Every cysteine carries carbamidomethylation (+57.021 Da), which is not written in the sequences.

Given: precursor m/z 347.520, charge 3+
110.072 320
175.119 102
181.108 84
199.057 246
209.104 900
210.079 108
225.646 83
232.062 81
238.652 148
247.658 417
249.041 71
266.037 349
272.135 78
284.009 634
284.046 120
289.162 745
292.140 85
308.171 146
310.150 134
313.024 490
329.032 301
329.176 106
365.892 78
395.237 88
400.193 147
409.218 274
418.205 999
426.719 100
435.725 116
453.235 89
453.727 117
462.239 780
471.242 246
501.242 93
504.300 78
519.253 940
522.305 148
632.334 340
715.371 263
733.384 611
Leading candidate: VAHTLTENR - near certain
PTMs: none
Elemental formula: C43H73N15O15
Matched intensity: 69%
Bonds covered: 8 of 8
From protein: RAC-alpha serine/threonine-protein kinase (AKT1, P31749)
Residues whose order the peaks leave open: none
Ions assigned:
110.072 320 imm. H
175.119 102 y1
181.108 84 int. AH-CO
199.057 246 unassigned
209.104 900 int. AH
210.079 108 unassigned
225.646 83 unassigned
232.062 81 unassigned
238.652 148 unassigned
247.658 417 unassigned
249.041 71 unassigned
266.037 349 unassigned
272.135 78 y2-NH3
284.009 634 unassigned
284.046 120 unassigned
289.162 745 y2
292.140 85 int. AHT-H2O
308.171 146 b3
310.150 134 int. AHT
313.024 490 unassigned
329.032 301 unassigned
329.176 106 unassigned
365.892 78 unassigned
395.237 88 unassigned
400.193 147 y3-H2O
409.218 274 b4
418.205 999 y3
426.719 100 y7-H2O++
435.725 116 y7++
453.235 89 unassigned
453.727 117 unassigned
462.239 780 y8-H2O++
471.242 246 y8++
501.242 93 y4-H2O
504.300 78 b5-H2O
519.253 940 y4
522.305 148 b5
632.334 340 y5
715.371 263 y6-H2O
733.384 611 y6

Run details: Derived from Homo sapiens. Fragmentation technique: HCD.